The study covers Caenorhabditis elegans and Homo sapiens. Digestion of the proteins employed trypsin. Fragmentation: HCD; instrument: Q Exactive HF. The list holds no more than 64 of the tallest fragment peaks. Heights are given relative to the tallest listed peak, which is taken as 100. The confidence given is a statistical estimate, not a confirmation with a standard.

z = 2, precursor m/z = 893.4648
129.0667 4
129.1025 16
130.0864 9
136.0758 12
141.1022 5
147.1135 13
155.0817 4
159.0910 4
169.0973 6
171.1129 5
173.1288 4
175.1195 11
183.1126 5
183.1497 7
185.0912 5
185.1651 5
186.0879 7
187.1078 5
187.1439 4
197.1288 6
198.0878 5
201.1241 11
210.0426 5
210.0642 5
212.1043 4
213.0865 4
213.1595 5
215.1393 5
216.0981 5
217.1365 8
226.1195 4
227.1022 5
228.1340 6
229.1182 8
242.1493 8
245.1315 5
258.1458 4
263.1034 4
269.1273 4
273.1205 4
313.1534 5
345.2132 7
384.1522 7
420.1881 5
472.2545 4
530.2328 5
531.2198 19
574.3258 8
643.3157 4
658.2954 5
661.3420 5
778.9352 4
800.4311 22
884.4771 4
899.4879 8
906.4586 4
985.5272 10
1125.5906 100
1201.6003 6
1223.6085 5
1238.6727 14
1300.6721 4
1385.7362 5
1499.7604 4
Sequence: QSANFLPEVPETQLGR [0.99]
Modifications: none
Molecular formula: C78H124N22O26
Precursor error: +5.2 ppm
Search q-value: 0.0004
Species: Caenorhabditis elegans
Residues the ladder does not order: Q1-S2, P7-E8, P10-E11, T12-G15
Peaks accounted for: {"y1": 175.1195, "y5": 574.3258, "y7": 800.4311, "y8": 899.4879, "y10": 1125.5906, "y11": 1238.6727, "y12": 1385.7362, "y13": 1499.7604, "b2": 216.0981, "b6": 661.3420, "b2-18": 198.0878, "b3-18": 269.1273, "b4-17": 384.1522, "b5-18": 530.2328, "b5-17": 531.2198, "b6-18": 643.3157, "int LG": 171.1129, "int AN": 186.0879, "int VP": 197.1288, "int EV-28": 201.1241, "int PE": 227.1022, "int EV": 229.1182, "int QL": 242.1493, "int SAN": 273.1205, "int SANF": 420.1881, "int NFLP": 472.2545}